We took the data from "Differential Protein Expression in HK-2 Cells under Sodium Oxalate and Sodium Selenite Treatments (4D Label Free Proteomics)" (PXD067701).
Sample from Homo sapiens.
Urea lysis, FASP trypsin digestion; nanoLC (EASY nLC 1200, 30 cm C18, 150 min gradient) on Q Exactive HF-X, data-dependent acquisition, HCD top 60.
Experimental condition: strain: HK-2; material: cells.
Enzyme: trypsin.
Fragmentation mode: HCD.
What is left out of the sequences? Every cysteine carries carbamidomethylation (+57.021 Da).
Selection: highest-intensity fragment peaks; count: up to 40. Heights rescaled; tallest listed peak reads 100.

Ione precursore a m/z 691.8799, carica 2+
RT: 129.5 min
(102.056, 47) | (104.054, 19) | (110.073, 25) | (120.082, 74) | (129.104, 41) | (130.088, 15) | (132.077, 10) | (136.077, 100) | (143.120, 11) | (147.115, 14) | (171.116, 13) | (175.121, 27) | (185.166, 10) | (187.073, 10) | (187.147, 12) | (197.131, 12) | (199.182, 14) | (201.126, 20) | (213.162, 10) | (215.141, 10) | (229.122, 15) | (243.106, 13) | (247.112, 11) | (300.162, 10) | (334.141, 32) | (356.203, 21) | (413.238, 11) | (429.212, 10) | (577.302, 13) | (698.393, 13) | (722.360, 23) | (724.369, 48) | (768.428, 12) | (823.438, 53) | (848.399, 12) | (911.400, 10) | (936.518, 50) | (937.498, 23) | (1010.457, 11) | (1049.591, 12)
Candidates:
- EGFLLVFSVTDR 0.99
Matched intensity: 46%
Bond coverage: 7 of 11
From protein: Ras-related protein R-Ras2 (RRAS2, P62070)
Termini: one end was not made by the enzyme
Residues whose order the peaks leave open: E1-G2, S8-D11
Annotation:
- 175.12: y1
- 577.30: y5
- 724.37: y6
- 823.44: y7
- 936.52: y8
- 1049.59: y9
- 187.07: b2
- 334.14: b3
- 429.21: b4-H2O
- 102.06: a1
- 185.17: int LV-CO
- 201.13: int VT
- 213.16: int LV
- 120.08: Imm-F